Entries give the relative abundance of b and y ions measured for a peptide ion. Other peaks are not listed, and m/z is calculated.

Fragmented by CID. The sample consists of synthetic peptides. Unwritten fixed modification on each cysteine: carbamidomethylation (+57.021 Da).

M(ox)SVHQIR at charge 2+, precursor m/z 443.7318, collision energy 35
(175.1190,33) [y1] (235.0747,33) [b2] (236.1047,7) [b4++]
(277.1639,23) [y4++] (288.2030,29) [y2] (300.1339,4) [b5++]
(326.6981,13) [y5++] (334.1431,28) [b3] (370.2141,13) [y6++]
(416.2616,82) [y3] (471.2020,16) [b4] (553.3205,100) [y4]
(599.2606,23) [b5] (652.3889,30) [y5] (712.3447,32) [b6]
(739.4210,16) [y6]

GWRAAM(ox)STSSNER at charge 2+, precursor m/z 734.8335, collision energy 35
(244.1080,13) [b2] (304.1616,9) [y2] (345.1630,1) [b6++]
(400.2092,46) [b3] (418.2045,21) [y3] (439.2029,1) [b8++]
(471.2463,15) [b4] (505.2365,22) [y4] (526.2349,8) [b10++]
(535.2325,4) [y10++] (542.2834,27) [b5] (592.2686,47) [y5]
(613.2831,27) [y11++] (647.7776,27) [b12++] (689.3188,98) [b6]
(706.3228,4) [y12++] (776.3508,11) [b7] (780.3483,50) [y7]
(877.3985,26) [b8] (927.3836,26) [y8] (964.4305,21) [b9]
(998.4208,26) [y9] (1051.4625,12) [b10] (1069.4579,71) [y10]
(1165.5055,14) [b11] (1294.5481,100) [b12]

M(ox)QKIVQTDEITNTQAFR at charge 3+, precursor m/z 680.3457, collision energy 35
(197.1159,1) [y3++] (259.1438,1) [b4++] (261.1452,1) [y4++]
(276.1013,1) [b2] (322.1874,19) [y2] (368.6905,3) [y6++]
(372.7073,3) [b6++] (393.2245,26) [y3] (404.1962,2) [b3]
(419.2143,7) [y7++] (423.2311,4) [b7++] (475.7563,9) [y8++]
(480.7446,20) [b8++] (517.2803,4) [b4] (521.2831,27) [y4]
(540.2776,6) [y9++] (545.2659,74) [b9++] (597.7911,5) [y10++]
(601.8079,100) [b10++] (616.3487,17) [b5] (622.3307,31) [y5]
(648.3149,15) [y11++] (652.3317,79) [b11++] (709.3532,22) [b12++]
(712.3442,6) [y12++] (736.3737,42) [y6] (744.4073,13) [b6]
(759.8771,40) [b13++] (818.4205,2) [y14++] (823.9064,34) [b14++]
(837.4213,78) [y7] (845.4550,7) [b7] (859.4249,29) [b15++]
(882.4680,3) [y15++] (932.9591,34) [b16++] (946.4973,3) [y16++]
(950.5054,12) [y8] (960.4819,9) [b8] (1079.5480,7) [y9]
(1089.5245,17) [b9] (1194.5750,2) [y10] (1202.6085,15) [b10]
(1295.6227,1) [y11] (1303.6562,3) [b11] (1423.6812,1) [y12]
(1518.7468,1) [b13]